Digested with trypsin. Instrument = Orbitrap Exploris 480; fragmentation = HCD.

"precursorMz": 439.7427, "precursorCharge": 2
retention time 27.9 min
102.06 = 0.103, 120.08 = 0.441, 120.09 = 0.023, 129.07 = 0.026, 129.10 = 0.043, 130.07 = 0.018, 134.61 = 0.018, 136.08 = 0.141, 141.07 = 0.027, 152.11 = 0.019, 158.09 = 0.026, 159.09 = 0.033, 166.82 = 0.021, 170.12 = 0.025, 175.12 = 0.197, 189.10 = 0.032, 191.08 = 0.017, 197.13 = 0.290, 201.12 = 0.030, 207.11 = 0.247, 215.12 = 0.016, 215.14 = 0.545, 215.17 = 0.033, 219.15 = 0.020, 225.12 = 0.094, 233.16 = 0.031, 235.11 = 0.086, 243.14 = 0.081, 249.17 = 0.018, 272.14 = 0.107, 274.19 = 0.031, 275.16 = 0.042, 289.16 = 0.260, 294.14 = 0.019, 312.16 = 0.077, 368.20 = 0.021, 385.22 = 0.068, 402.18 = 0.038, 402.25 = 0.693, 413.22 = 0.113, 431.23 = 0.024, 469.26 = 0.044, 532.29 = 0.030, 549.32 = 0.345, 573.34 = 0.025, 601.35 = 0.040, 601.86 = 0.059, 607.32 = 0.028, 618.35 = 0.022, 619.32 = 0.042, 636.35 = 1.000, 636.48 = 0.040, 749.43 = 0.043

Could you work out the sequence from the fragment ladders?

The precursor at m/z 439.7427 with charge 2+ has a neutral mass of 877.471 Da.

y series (read from the C-terminus; start 19.018, water plus a proton):
y1 175.12: +156.10 = R
y2 289.16: +114.04 = N
y3 402.25: +113.09 = L/I
y4 549.32: +147.07 = F
y5 636.35: +87.03 = S
y6 749.43: +113.08 = L/I
Interval from the last y ion to the full peptide (MH+): 129.05 = E

We match the spectrum to ELSFLNR, calculated mass 877.466 Da. The steps do not tell L from I, so the letters chosen there are not shown by the ladders.

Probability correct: 99%
Marked peaks: 175.12 = y1, 289.16 = y2, 402.25 = y3, 549.32 = y4, 275.16 = y4 2+, 636.35 = y5, 749.43 = y6, 243.14 = b2, 158.09 = y1-NH3, 272.14 = y2-NH3, 385.22 = y3-NH3, 532.29 = y4-NH3, 619.32 = y5-NH3, 225.12 = b2-H2O, 312.16 = b3-H2O, 102.06 = a1, 215.14 = a2, 431.23 = parent-NH3 2+, 201.12 = int(LS), 207.11 = int(SF-CO), 235.11 = int(SF), 120.08 = Imm-F